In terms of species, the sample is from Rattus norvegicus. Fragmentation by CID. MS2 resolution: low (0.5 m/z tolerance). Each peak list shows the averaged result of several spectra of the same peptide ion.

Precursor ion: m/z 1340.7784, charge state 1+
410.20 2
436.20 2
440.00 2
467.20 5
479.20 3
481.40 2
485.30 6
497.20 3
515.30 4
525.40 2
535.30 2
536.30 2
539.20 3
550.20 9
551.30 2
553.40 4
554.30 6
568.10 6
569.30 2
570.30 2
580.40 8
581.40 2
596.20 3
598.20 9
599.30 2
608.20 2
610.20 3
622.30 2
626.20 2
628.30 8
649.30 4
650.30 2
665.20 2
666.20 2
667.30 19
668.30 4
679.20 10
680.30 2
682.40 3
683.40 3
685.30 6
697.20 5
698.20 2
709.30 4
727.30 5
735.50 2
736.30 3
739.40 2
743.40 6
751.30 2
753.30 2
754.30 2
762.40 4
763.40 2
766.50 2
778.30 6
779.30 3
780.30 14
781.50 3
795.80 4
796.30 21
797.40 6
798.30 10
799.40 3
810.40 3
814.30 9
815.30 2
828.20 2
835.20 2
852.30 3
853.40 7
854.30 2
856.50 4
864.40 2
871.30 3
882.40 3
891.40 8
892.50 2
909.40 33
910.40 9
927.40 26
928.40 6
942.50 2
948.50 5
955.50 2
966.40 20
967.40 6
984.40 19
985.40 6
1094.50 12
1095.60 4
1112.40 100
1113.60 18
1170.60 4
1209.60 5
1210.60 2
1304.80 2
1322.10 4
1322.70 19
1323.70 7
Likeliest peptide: LGGSAVISLEGKPL [99%]
Modifications: none
Molecular formula: C60H105N15O19
Cleavages seen: 5 of 13
Taxon: Rattus norvegicus
Marked peaks:
ion	m/z
b7+	598.20
b7+ M+1	599.30
b8-H2O+	667.30
b8-H2O+ M+1	668.30
b9-H2O+	780.30
b9+	798.30
b9+ M+1	799.40
b10-H2O+	909.40
b10-H2O+ M+1	910.40
b10+	927.40
b10+ M+1	928.40
b11-H2O+	966.40
b11-H2O+ M+1	967.40
b11+	984.40
b11+ M+1	985.40
b12-H2O+	1094.50
b12-H2O+ M+1	1095.60
b12+	1112.40
precursor-H2O+	1322.70